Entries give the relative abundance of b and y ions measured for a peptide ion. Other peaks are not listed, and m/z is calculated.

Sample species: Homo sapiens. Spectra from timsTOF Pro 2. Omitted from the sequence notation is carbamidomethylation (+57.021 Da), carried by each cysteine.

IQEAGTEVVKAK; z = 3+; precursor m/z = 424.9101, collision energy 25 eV
mz 218.150 intensity 0.474 assignment y2,
mz 242.150 intensity 0.591 assignment b2,
mz 346.245 intensity 1.000 assignment y3,
mz 371.193 intensity 0.246 assignment b3,
mz 387.740 intensity 0.456 assignment y7^2+,
mz 416.250 intensity 0.544 assignment y8^2+,
mz 442.230 intensity 0.288 assignment b4,
mz 445.313 intensity 0.419 assignment y4,
mz 451.769 intensity 0.386 assignment y9^2+,
mz 499.251 intensity 0.223 assignment b5,
mz 516.290 intensity 0.442 assignment y10^2+,
mz 544.382 intensity 0.512 assignment y5,
mz 563.809 intensity 0.433 assignment b11^2+,
mz 580.320 intensity 0.340 assignment y11^2+,
mz 600.299 intensity 0.242 assignment b6,
mz 673.424 intensity 0.912 assignment y6,
mz 729.341 intensity 0.419 assignment b7,
mz 774.472 intensity 0.051 assignment y7,
mz 828.410 intensity 0.316 assignment b8,
mz 831.493 intensity 0.870 assignment y8,
mz 902.531 intensity 0.893 assignment y9,
mz 1031.573 intensity 0.098 assignment y10

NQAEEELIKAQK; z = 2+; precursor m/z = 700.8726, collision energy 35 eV
mz 243.109 intensity 0.580 assignment b2,
mz 314.146 intensity 1.000 assignment b3,
mz 346.208 intensity 0.852 assignment y3,
mz 443.188 intensity 0.753 assignment b4,
mz 474.303 intensity 0.704 assignment y4,
mz 572.231 intensity 0.864 assignment b5,
mz 587.388 intensity 0.271 assignment y5,
mz 700.472 intensity 0.543 assignment y6,
mz 701.274 intensity 0.654 assignment b6,
mz 814.358 intensity 0.309 assignment b7,
mz 829.514 intensity 0.654 assignment y7,
mz 927.442 intensity 0.296 assignment b8,
mz 958.557 intensity 0.852 assignment y8,
mz 1087.599 intensity 0.729 assignment y9,
mz 1126.574 intensity 0.543 assignment b10,
mz 1158.636 intensity 0.123 assignment y10

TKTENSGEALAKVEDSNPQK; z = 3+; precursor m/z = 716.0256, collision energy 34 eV
mz 230.150 intensity 1.000 assignment b2,
mz 522.770 intensity 0.490 assignment y9^2+,
mz 558.288 intensity 0.104 assignment y10^2+,
mz 573.299 intensity 0.458 assignment y5,
mz 615.820 intensity 0.823 assignment b12^2+,
mz 665.354 intensity 0.635 assignment b13^2+,
mz 688.326 intensity 0.417 assignment y6,
mz 787.389 intensity 0.604 assignment b15^2+,
mz 817.369 intensity 0.385 assignment y7,
mz 830.905 intensity 0.521 assignment b16^2+,
mz 843.918 intensity 0.677 assignment y16^2+,
mz 887.926 intensity 0.260 assignment b17^2+,
mz 908.440 intensity 0.260 assignment y17^2+,
mz 916.437 intensity 0.125 assignment y8,
mz 918.416 intensity 0.562 assignment b9,
mz 958.963 intensity 0.719 assignment y18^2+,
mz 1000.482 intensity 0.500 assignment b19^2+,
mz 1031.500 intensity 0.240 assignment b10,
mz 1044.532 intensity 0.344 assignment y9,
mz 1102.537 intensity 0.427 assignment b11

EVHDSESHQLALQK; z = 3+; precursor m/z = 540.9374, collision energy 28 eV
mz 229.118 intensity 0.536 assignment b2,
mz 275.171 intensity 0.301 assignment y2,
mz 350.721 intensity 0.549 assignment y6^2+,
mz 366.177 intensity 0.536 assignment b3,
mz 388.255 intensity 0.516 assignment y3,
mz 419.251 intensity 0.477 assignment y7^2+,
mz 459.293 intensity 0.150 assignment y4,
mz 461.188 intensity 0.418 assignment b8^2+,
mz 462.767 intensity 1.000 assignment y8^2+,
mz 481.204 intensity 0.399 assignment b4,
mz 525.218 intensity 0.490 assignment b9^2+,
mz 527.288 intensity 0.536 assignment y9^2+,
mz 568.236 intensity 0.150 assignment b5,
mz 570.804 intensity 0.444 assignment y10^2+,
mz 572.377 intensity 0.425 assignment y5,
mz 581.760 intensity 0.523 assignment b10^2+,
mz 617.278 intensity 0.889 assignment b11^2+,
mz 628.318 intensity 0.412 assignment y11^2+,
mz 673.820 intensity 0.386 assignment b12^2+,
mz 696.847 intensity 0.994 assignment y12^2+,
mz 697.279 intensity 0.386 assignment b6,
mz 700.435 intensity 0.843 assignment y6,
mz 737.850 intensity 0.353 assignment b13^2+,
mz 746.381 intensity 0.307 assignment y13^2+,
mz 784.311 intensity 0.274 assignment b7,
mz 837.494 intensity 0.562 assignment y7,
mz 921.370 intensity 0.294 assignment b8,
mz 924.526 intensity 0.203 assignment y8,
mz 1049.428 intensity 0.366 assignment b9,
mz 1140.601 intensity 0.183 assignment y10,
mz 1233.549 intensity 0.196 assignment b11

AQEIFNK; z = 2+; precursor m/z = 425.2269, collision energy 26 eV
mz 261.156 intensity 0.149 assignment y2,
mz 329.146 intensity 0.260 assignment b3,
mz 408.224 intensity 0.312 assignment y3,
mz 521.308 intensity 0.243 assignment y4,
mz 589.298 intensity 0.134 assignment b5,
mz 650.351 intensity 1.000 assignment y5

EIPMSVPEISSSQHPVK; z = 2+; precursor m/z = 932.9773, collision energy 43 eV
mz 243.134 intensity 0.923 assignment b2,
mz 340.187 intensity 0.269 assignment b3,
mz 343.234 intensity 1.000 assignment y3,
mz 480.293 intensity 0.308 assignment y4,
mz 558.259 intensity 0.680 assignment b5,
mz 657.328 intensity 0.910 assignment b6,
mz 695.383 intensity 0.603 assignment y6,
mz 754.380 intensity 0.179 assignment b7,
mz 869.448 intensity 0.615 assignment y8,
mz 982.532 intensity 0.333 assignment y9,
mz 996.507 intensity 0.628 assignment b9,
mz 1111.574 intensity 0.628 assignment y10,
mz 1208.627 intensity 0.974 assignment y11,
mz 1307.695 intensity 0.128 assignment y12,
mz 1525.768 intensity 0.410 assignment y14,
mz 1622.821 intensity 0.808 assignment y15

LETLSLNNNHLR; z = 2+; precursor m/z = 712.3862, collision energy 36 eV
mz 243.134 intensity 0.550 assignment b2,
mz 288.203 intensity 0.408 assignment y2,
mz 344.182 intensity 0.733 assignment b3,
mz 425.262 intensity 0.450 assignment y3,
mz 457.266 intensity 0.467 assignment b4,
mz 539.305 intensity 0.425 assignment y4,
mz 544.298 intensity 0.425 assignment b5,
mz 653.348 intensity 0.575 assignment y5,
mz 657.382 intensity 0.450 assignment b6,
mz 767.391 intensity 0.800 assignment y6,
mz 771.425 intensity 0.408 assignment b7,
mz 880.475 intensity 0.675 assignment y7,
mz 885.468 intensity 0.358 assignment b8,
mz 967.507 intensity 1.000 assignment y8,
mz 1080.591 intensity 0.533 assignment y9,
mz 1136.569 intensity 0.425 assignment b10,
mz 1181.639 intensity 0.517 assignment y10,
mz 1249.654 intensity 0.667 assignment b11,
mz 1310.681 intensity 0.433 assignment y11

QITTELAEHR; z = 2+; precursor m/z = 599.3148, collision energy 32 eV
mz 242.150 intensity 0.894 assignment b2,
mz 343.198 intensity 0.670 assignment b3,
mz 441.220 intensity 1.000 assignment y3,
mz 512.258 intensity 0.847 assignment y4,
mz 625.342 intensity 0.729 assignment y5,
mz 754.384 intensity 0.235 assignment y6,
mz 757.409 intensity 0.612 assignment b7,
mz 855.432 intensity 0.271 assignment y7,
mz 956.480 intensity 0.824 assignment y8

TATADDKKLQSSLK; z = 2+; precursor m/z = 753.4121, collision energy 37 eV
mz 347.229 intensity 1.000 assignment y3,
mz 434.261 intensity 0.843 assignment y4,
mz 575.231 intensity 0.586 assignment b6,
mz 803.499 intensity 0.157 assignment y7,
mz 831.421 intensity 0.143 assignment b8,
mz 931.594 intensity 0.643 assignment y8,
mz 944.505 intensity 0.543 assignment b9,
mz 1046.620 intensity 0.757 assignment y9,
mz 1072.563 intensity 0.500 assignment b10,
mz 1161.647 intensity 0.886 assignment y10,
mz 1232.684 intensity 0.628 assignment y11

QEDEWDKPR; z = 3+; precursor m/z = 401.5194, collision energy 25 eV
mz 258.108 intensity 0.104 assignment b2,
mz 258.150 intensity 0.239 assignment y4^2+,
mz 272.172 intensity 0.652 assignment y2,
mz 351.190 intensity 0.383 assignment y5^2+,
mz 400.267 intensity 0.561 assignment y3,
mz 415.711 intensity 0.370 assignment y6^2+,
mz 473.225 intensity 0.804 assignment y7^2+,
mz 515.294 intensity 0.952 assignment y4,
mz 537.746 intensity 0.439 assignment y8^2+,
mz 701.373 intensity 1.000 assignment y5,
mz 830.416 intensity 0.374 assignment y6,
mz 945.442 intensity 0.257 assignment y7

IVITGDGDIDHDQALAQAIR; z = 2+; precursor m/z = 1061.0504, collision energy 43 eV
mz 656.361 intensity 0.423 assignment b7,
mz 742.457 intensity 0.615 assignment y7,
mz 771.388 intensity 0.519 assignment b8,
mz 884.472 intensity 0.404 assignment b9,
mz 985.543 intensity 0.539 assignment y9,
mz 1122.601 intensity 1.000 assignment y10

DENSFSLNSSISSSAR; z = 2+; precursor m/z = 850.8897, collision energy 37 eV
mz 245.077 intensity 0.285 assignment b2,
mz 246.156 intensity 0.228 assignment y2,
mz 359.120 intensity 0.305 assignment b3,
mz 420.220 intensity 0.167 assignment y4,
mz 446.152 intensity 0.345 assignment b4,
mz 507.252 intensity 0.329 assignment y5,
mz 593.220 intensity 0.244 assignment b5,
mz 620.336 intensity 0.337 assignment y6,
mz 680.252 intensity 0.114 assignment b6,
mz 707.368 intensity 0.439 assignment y7,
mz 793.336 intensity 0.110 assignment b7,
mz 794.400 intensity 0.309 assignment y8,
mz 907.379 intensity 0.167 assignment b8,
mz 908.443 intensity 1.000 assignment y9,
mz 994.411 intensity 0.207 assignment b9,
mz 1021.527 intensity 0.191 assignment y10,
mz 1081.443 intensity 0.110 assignment b10,
mz 1108.559 intensity 0.260 assignment y11,
mz 1194.527 intensity 0.110 assignment b11,
mz 1255.628 intensity 0.041 assignment y12,
mz 1342.660 intensity 0.089 assignment y13,
mz 1368.591 intensity 0.049 assignment b13,
mz 1455.623 intensity 0.187 assignment b14

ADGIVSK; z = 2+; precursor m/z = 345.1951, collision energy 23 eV
mz 234.145 intensity 1.000 assignment y2,
mz 244.093 intensity 0.494 assignment b3,
mz 333.213 intensity 0.614 assignment y3,
mz 446.297 intensity 0.650 assignment y4,
mz 503.319 intensity 0.759 assignment y5,
mz 618.346 intensity 0.687 assignment y6